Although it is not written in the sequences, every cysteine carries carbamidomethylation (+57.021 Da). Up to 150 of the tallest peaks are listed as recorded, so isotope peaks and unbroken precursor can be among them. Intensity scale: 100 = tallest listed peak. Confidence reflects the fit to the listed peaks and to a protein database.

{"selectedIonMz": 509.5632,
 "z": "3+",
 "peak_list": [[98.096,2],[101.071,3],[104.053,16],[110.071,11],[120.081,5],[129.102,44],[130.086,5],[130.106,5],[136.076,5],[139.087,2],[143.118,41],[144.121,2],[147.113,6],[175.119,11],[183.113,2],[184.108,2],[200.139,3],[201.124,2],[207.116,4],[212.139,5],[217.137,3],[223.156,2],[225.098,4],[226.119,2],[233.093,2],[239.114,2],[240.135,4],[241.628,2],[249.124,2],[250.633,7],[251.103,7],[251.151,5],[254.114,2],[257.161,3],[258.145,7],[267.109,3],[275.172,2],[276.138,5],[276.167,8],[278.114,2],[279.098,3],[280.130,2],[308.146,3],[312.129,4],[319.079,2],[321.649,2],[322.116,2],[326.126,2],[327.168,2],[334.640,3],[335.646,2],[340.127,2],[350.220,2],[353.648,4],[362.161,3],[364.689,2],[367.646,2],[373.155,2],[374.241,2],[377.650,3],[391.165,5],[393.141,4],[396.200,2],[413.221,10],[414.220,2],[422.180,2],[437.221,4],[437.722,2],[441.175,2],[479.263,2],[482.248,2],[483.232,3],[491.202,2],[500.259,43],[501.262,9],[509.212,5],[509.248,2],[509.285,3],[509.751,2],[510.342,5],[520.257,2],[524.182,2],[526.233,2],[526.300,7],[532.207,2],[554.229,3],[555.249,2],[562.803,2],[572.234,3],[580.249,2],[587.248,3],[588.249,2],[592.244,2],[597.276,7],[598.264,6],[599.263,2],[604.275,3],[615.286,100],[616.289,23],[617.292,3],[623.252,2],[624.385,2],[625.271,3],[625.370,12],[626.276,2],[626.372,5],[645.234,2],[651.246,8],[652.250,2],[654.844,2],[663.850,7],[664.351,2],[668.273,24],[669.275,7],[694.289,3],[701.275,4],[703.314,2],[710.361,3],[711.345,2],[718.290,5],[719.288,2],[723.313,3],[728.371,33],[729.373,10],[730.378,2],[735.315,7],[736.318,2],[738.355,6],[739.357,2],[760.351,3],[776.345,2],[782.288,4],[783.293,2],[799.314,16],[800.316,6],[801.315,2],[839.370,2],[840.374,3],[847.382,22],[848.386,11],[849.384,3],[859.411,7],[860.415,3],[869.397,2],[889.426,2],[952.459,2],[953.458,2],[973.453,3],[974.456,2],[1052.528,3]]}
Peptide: M(+15.99)KDYNMIDSHTR, high
Elemental formula: C62H99N19O22S2
Calculated monoisotopic mass: 1525.6653 Da
Precursor error: +1.6 ppm
Backbone bonds with an ion: 10 of 11
Precursor neutral mass: 1525.668 Da
Fragment annotation:
m/z 104.053: M immonium
m/z 110.071: H immonium
m/z 136.076: Y immonium
m/z 175.119: y1
m/z 207.116: y3^2
m/z 212.139: b2-CH4SO
m/z 225.098: SH internal
m/z 239.114: HT internal
m/z 241.628: y4-H2O^2
m/z 250.633: y4^2
m/z 251.103: DY-CO internal
m/z 276.138: b2
m/z 276.167: y2
m/z 278.114: YN internal
m/z 279.098: DY internal
m/z 308.146: y5^2
m/z 322.116: DSH-H2O internal
m/z 326.126: b5-NH3^2
m/z 327.168: b3-CH4SO
m/z 334.640: b5^2
m/z 340.127: DSH internal
m/z 364.689: y6^2
m/z 373.155: b3-H2O
m/z 391.165: b3
m/z 393.141: DYN internal
m/z 396.200: y3-NH3
m/z 441.175: DSHT internal
m/z 482.248: y4-H2O
m/z 483.232: y4-NH3
m/z 500.259: y4
m/z 501.262: y4 isotope
m/z 524.182: DYNM internal
m/z 526.233: a4
m/z 554.229: b4
m/z 597.276: y5-H2O
m/z 598.264: y5-NH3
m/z 599.263: y5-NH3 isotope
m/z 604.275: b5-CH4SO
m/z 615.286: y5
m/z 616.289: y5 isotope
m/z 617.292: y5 2nd isotope
m/z 651.246: b5-NH3
m/z 652.250: b5-NH3 isotope
m/z 668.273: b5
m/z 669.275: b5 isotope
m/z 710.361: y6-H2O
m/z 711.345: y6-NH3
m/z 728.371: y6
m/z 729.373: y6 isotope
m/z 730.378: y6 2nd isotope
m/z 735.315: b6-CH4SO
m/z 736.318: b6-CH4SO isotope
m/z 782.288: b6-NH3
m/z 783.293: b6-NH3 isotope
m/z 799.314: b6
m/z 800.316: b6 isotope
m/z 801.315: b6 2nd isotope
m/z 859.411: y7
m/z 860.415: y7 isotope
m/z 973.453: y8
m/z 974.456: y8 isotope

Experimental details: Sample species: Borreliella burgdorferi. The sample: run type: fraction series; strain: B31-5A4; extract: total proteome, high pH reversed-phase fractionation; fraction: fraction 12.